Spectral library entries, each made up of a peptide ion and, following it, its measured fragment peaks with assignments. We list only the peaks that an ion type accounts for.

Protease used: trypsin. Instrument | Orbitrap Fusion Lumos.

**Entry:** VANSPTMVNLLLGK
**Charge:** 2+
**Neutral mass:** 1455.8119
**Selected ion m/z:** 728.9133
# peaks
1) 104.0526/5 (M immonium)
2) 129.1021/12 (y1-H2O)
3) 143.1176/20 (a2)
4) 147.1126/7 (y1)
5) 171.1125/31 (b2)
6) 174.0870/12 (int(NS-CO))
7) 186.0869/6 (int(AN))
8) 199.1076/9 (int(PT))
9) 199.1799/11 (int(LL-CO))
10) 202.0819/17 (int(NS))
11) 204.1339/22 (y2)
12) 227.1757/6 (int(LL))
13) 273.1183/8 (int(ANS))
14) 285.1560/19 (b3)
15) 317.2176/18 (y3)
16) 341.2179/5 (int(NLL))
17) 372.1884/10 (b4)
18) 429.2148/7 (int(PTMV))
19) 430.3024/11 (y4)
20) 657.4316/21 (y6)
21) 756.4962/20 (y7)
22) 887.5360/20 (y8)
23) 988.5867/22 (y9)
24) 1085.6357/100 (y10)
25) 1154.6603/11 (y11-H2O)
26) 1172.6659/16 (y11)
27) 1286.7069/7 (y12)
END
Confidence in the match: 99%

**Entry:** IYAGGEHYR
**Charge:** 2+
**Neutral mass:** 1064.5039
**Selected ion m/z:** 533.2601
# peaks
1) 101.0706/7 (int(AG-CO))
2) 129.0653/3 (int(AG))
3) 136.0756/27 (Y immonium)
4) 175.1189/5 (y1)
5) 207.1128/4 (int(YA-CO))
6) 235.1060/2 (int(YA))
7) 249.1591/37 (a2)
8) 277.1556/12 (b2)
9) 338.1820/2 (y2)
10) 348.1911/2 (b3)
11) 359.6658/6 (y6^2+)
12) 387.2047/4 (b4-H2O)
13) 475.2413/6 (y3)
14) 661.3068/5 (y5)
15) 701.2994/2 (y6-NH3)
16) 718.3253/32 (y6)
17) 772.3381/4 (y7-NH3)
18) 789.3617/100 (y7)
19) 952.4278/40 (y8)
END
Confidence in the match: 99%

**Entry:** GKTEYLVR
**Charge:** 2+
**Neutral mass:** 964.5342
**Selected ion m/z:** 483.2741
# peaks
1) 136.0757/3 (Y immonium)
2) 169.0970/6 (b2-NH3)
3) 175.1188/12 (y1)
4) 186.1235/30 (b2)
5) 257.1615/5 (y2-NH3)
6) 274.1865/3 (y2)
7) 287.1717/3 (b3)
8) 387.2702/5 (y3)
9) 394.1609/4 (int(TEY))
10) 507.2461/3 (int(TEYL))
11) 550.3345/28 (y4)
12) 661.3725/3 (y5-H2O)
13) 679.3762/34 (y5)
14) 762.4117/16 (y6-H2O)
15) 780.4237/100 (y6)
16) 908.5200/3 (y7)
END
Confidence in the match: 99%

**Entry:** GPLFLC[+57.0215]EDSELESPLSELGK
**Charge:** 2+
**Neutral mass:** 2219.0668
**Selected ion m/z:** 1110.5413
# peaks
1) 120.0805/9 (F immonium)
2) 127.0865/32 (a2)
3) 129.1021/40 (y1-H2O)
4) 155.0813/53 (b2)
5) 183.1489/18 (int(PL-CO))
6) 204.1338/27 (y2)
7) 211.1440/17 (int(PL))
8) 240.1701/16 (a3)
9) 250.1550/10 (b3-H2O)
10) 268.1648/60 (b3)
11) 280.1670/9 (int(SPL-H2O))
12) 290.0800/9 (int(C[+57.0215]E))
13) 298.1772/10 (int(SPL))
14) 317.2171/30 (y3)
15) 330.1673/8 (int(SEL))
16) 358.2132/12 (int(PLF))
17) 387.2382/43 (a4)
18) 405.1068/12 (int(C[+57.0215]ED))
19) 415.2339/24 (b4)
20) 427.2190/15 (int(LESP))
21) 446.2592/12 (y4)
22) 500.3224/24 (a5)
23) 528.3161/14 (b5)
24) 533.2917/41 (y5)
25) 540.3014/16 (int(PLSEL))
26) 725.4154/10 (y7-H2O)
27) 743.4282/100 (y7)
28) 830.4615/61 (y8)
29) 959.5049/25 (y9)
30) 1072.5872/22 (y10)
31) 1201.6216/9 (y11)
32) 1288.6497/11 (y12)
33) 1403.6833/19 (y13)
34) 1532.7144/12 (y14)
35) 1692.7513/24 (y15)
END
Confidence in the match: 99%